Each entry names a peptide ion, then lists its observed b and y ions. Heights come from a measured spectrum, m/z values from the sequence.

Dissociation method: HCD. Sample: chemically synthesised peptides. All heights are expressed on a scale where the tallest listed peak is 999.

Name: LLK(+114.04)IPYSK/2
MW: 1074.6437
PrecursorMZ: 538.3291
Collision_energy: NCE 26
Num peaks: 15
147.113 70 y1
227.175 260 b2
234.145 110 y2
397.208 40 y3
425.245 310 y6²⁺
469.313 460 b3
481.787 460 y7²⁺
494.261 909 y4
582.397 260 b4
607.345 549 y5
679.450 20 b5
842.513 40 b6
849.483 999 y6
929.545 40 b7
962.567 140 y7

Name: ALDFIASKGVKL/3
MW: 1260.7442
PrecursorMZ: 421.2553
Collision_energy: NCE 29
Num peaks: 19
132.102 140 y1
185.128 360 b2
260.197 310 y2
300.155 70 b3
316.211 30 y6²⁺
351.729 100 y7²⁺
359.265 20 y3
408.271 310 y8²⁺
416.287 130 y4
447.224 60 b4
481.805 220 y9²⁺
539.319 500 y10²⁺
544.382 90 y5
595.861 60 y11²⁺
631.414 290 y6
702.451 999 y7
815.535 420 y8
962.603 30 y9
1077.630 20 y10

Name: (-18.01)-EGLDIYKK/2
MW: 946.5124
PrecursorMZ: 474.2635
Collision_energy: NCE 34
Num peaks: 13
147.113 500 y1
169.061 70 b2
275.208 509 y2
282.145 300 b3
333.695 130 y5²⁺
390.237 90 y6²⁺
397.172 999 b4
418.747 40 y7²⁺
438.271 729 y3
510.256 120 b5
551.355 420 y4
666.382 450 y5
779.466 30 y6

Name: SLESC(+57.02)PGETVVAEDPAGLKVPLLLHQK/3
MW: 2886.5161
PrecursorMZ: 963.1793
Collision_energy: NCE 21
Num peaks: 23
201.123 140 b2
330.166 120 b3
417.198 60 b4
577.229 200 b5
707.451 100 y13²⁺
731.303 10 b7
764.964 20 y14²⁺
829.485 20 y15²⁺
848.535 30 y7
860.345 30 b8
865.004 90 y16²⁺
914.538 110 y17²⁺
961.393 10 b9
1014.596 130 y19²⁺
1060.462 10 b10
1079.118 20 y20²⁺
1107.628 40 y21²⁺
1156.155 999 y22²⁺
1159.530 20 b11
1236.170 90 y23²⁺
1279.686 150 y24²⁺
1344.207 50 y25²⁺
1413.894 20 y13

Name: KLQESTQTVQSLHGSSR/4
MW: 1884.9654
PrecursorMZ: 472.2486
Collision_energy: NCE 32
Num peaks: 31
175.119 125 y1
242.186 100 b2
250.147 37 b4²⁺
262.151 75 y2
272.135 437 y5²⁺
291.151 25 y8³⁺
293.663 25 b5²⁺
324.174 25 y9³⁺
328.677 125 y6²⁺
344.187 25 b6²⁺
349.183 137 y3
370.245 250 b3
372.193 312 y7²⁺
406.204 999 y4
436.223 674 y8²⁺
458.740 50 b8²⁺
485.757 624 y9²⁺
499.287 325 b4
536.281 837 y10²⁺
543.263 937 y5
586.320 250 b5
600.310 62 y11²⁺
650.834 50 y12²⁺
656.347 312 y6
687.367 200 b6
743.379 799 y7
815.426 112 b7
871.438 562 y8
916.473 25 b8
970.506 100 y9
1071.554 37 y10

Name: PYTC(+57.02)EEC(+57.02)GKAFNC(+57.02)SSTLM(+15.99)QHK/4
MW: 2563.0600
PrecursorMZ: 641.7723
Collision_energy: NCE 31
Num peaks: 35
147.113 456 y1
261.123 912 b2
280.136 87 y4²⁺
284.172 586 y2
336.679 87 y5²⁺
362.171 413 b3
387.202 152 y6²⁺
412.230 261 y3
430.718 195 y7²⁺
474.234 217 y8²⁺
522.202 326 b4
554.250 152 y9²⁺
559.266 739 y4
598.739 261 b10²⁺
611.271 195 y10²⁺
651.244 521 b5
684.805 65 y11²⁺
720.324 239 y12²⁺
729.295 413 b12²⁺
734.973 109 y18³⁺
768.655 152 y19³⁺
773.397 782 y6
780.287 413 b6
784.371 195 y13²⁺
812.882 174 y14²⁺
823.010 109 y20³⁺
860.429 999 y7
892.897 217 y15²⁺
940.318 130 b7
947.461 521 y8
957.419 152 y16²⁺
997.339 65 b8
1021.940 239 y17²⁺
1101.955 87 y18²⁺
1107.492 87 y9

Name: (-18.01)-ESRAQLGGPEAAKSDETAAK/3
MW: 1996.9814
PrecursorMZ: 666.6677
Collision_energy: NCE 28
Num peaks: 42
147.113 420 y1
218.150 380 y2
277.638 30 b5²⁺
289.187 100 y3
334.180 40 b6²⁺
355.172 60 b3
362.690 120 b7²⁺
390.235 220 y4
391.201 90 b8²⁺
425.219 260 y8²⁺
426.210 60 b4
439.728 80 b9²⁺
460.738 180 y9²⁺
496.256 410 y10²⁺
504.249 330 b10²⁺
519.277 190 y5
539.767 190 b11²⁺
554.268 260 b5
609.304 370 y12²⁺
634.304 170 y6
637.815 200 y13²⁺
666.326 759 y14²⁺
682.849 150 b14²⁺
721.336 999 y7
722.868 90 y15²⁺
724.374 400 b7
740.363 290 b15²⁺
781.395 979 b8
786.897 20 y16²⁺
804.884 190 b16²⁺
822.415 40 y17²⁺
849.431 490 y8
855.408 70 b17²⁺
890.927 150 b18²⁺
920.468 420 y9
926.445 180 b19²⁺
991.505 240 y10
1007.490 490 b10
1078.528 330 b11
1120.548 50 y11
1149.565 509 b12
1217.601 40 y12

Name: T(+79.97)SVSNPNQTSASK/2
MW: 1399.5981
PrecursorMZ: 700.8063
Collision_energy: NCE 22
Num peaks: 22
147.113 30 y1
234.145 60 y2
269.053 10 b2
305.182 50 y3
368.122 300 b3
392.214 70 y4
416.712 20 y8²⁺
455.154 40 b4
473.733 20 y9²⁺
493.262 90 y5
517.249 40 y10²⁺
566.783 110 y11²⁺
569.197 60 b5
610.299 30 y12²⁺
621.320 30 y6
735.363 30 y7
832.416 999 y8
908.351 10 b8
946.459 210 y9
1033.491 539 y10
1132.559 20 y11
1219.591 50 y12

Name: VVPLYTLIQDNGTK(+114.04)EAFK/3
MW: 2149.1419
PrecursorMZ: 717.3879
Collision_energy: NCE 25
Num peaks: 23
147.113 57 y1
199.144 245 b2
294.181 38 y2
365.218 57 y3
447.738 19 y7²⁺
494.261 38 y4
504.759 38 y8²⁺
562.273 19 y9²⁺
626.302 57 y10²⁺
682.844 75 y11²⁺
736.399 38 y5
739.386 57 y12²⁺
789.910 132 y13²⁺
837.446 38 y6
871.441 415 y14²⁺
894.468 75 y7
927.983 94 y15²⁺
928.991 113 b16²⁺
976.510 999 y16²⁺
1008.511 75 y8
1123.538 132 y9
1251.596 113 y10
1364.680 75 y11

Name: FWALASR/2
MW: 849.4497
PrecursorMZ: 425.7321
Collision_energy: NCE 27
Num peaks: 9
175.119 30 y1
262.151 20 y2
333.188 80 y3
334.155 170 b2
352.198 20 y6²⁺
405.192 40 b3
446.272 180 y4
517.309 999 y5
703.389 140 y6

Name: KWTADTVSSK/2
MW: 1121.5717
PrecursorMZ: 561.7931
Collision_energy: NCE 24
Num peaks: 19
147.113 60 y1
234.145 70 y2
315.182 150 b2
321.177 120 y3
354.182 20 y7²⁺
416.229 50 b3
420.245 30 y4
487.266 50 b4
488.740 20 b9²⁺
497.746 90 y9²⁺
521.293 160 y5
602.293 120 b5
703.341 20 b6
707.357 150 y7
802.409 60 b7
808.405 839 y8
889.441 60 b8
976.473 100 b9
994.484 999 y9